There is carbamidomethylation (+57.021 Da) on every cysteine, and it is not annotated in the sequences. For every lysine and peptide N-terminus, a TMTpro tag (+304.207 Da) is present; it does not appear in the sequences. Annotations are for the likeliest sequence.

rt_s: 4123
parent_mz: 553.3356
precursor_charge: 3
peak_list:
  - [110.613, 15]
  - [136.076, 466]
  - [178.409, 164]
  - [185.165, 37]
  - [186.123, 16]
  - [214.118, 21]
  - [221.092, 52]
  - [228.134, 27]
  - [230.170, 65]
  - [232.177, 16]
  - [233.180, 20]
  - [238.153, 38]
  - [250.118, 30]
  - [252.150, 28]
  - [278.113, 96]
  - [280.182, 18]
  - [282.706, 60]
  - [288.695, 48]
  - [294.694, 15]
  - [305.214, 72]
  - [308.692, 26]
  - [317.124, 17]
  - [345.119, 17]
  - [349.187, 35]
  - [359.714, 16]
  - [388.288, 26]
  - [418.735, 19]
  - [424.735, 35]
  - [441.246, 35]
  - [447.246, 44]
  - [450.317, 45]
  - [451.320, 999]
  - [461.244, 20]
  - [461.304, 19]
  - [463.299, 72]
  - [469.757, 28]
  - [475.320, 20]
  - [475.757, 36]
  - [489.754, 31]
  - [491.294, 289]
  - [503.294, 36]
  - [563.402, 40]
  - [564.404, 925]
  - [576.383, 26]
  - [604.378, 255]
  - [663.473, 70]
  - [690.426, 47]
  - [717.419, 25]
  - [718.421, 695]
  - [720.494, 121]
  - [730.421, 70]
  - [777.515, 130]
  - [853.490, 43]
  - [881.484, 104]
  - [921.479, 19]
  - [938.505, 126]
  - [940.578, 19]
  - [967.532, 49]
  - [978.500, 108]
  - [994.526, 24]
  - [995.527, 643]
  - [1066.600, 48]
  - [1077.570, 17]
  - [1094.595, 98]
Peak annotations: {"y1 +K": 451.32, "y2 +I": 564.40, "y2^2": 282.71, "y3 +V": 663.47, "y4 +G": 720.49, "y5 +G": 777.52, "y6 +Y": 940.58, "b1 +W": 491.29, "b2 +L": 604.38, "b3 +N": 718.42, "b4 +Y": 881.48, "b5 +G": 938.51, "b6 +G": 995.53, "b7 +V": 1094.60, "b5-17": 921.48, "b6-17": 978.50, "b7-17": 1077.57, "a1": 463.30, "a2": 576.38, "a3": 690.43, "a4": 853.49, "a6": 967.53, "a7": 1066.60, "internal-GGV": 214.12, "internal-YG": 221.09, "internal-LN": 228.13, "internal-NY-28": 250.12, "internal-NY": 278.11, "immonium Y": 136.08, "tag ion": 305.21}
Best hit: WLNYGGVIK
Estimated probability: 0.99
Modifications: only the fixed ones; Calculated monoisotopic mass: 1656.9849 Da; Precursor error: +0.1 ppm; Intensity explained: 83%; Cleavages seen: 8 of 8; Protein match: DNA primase small subunit (PRIM1, P49642); Position in protein: 29-37; Organism: Homo sapiens

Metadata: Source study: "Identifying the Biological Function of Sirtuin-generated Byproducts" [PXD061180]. The sample under study is from Homo sapiens. Conditions of this sample: strain: HCT116; material: cell lysate; extract: soluble fraction after 48-58 °C heat gradient; multiplexed treatments: water control, O-acetyl-ADP-ribose, ADP-ribose, nicotinamide, NAD, AMP (1 mM each). enzyme=trypsin. How were the spectra acquired? On Orbitrap Fusion Lumos, using HCD.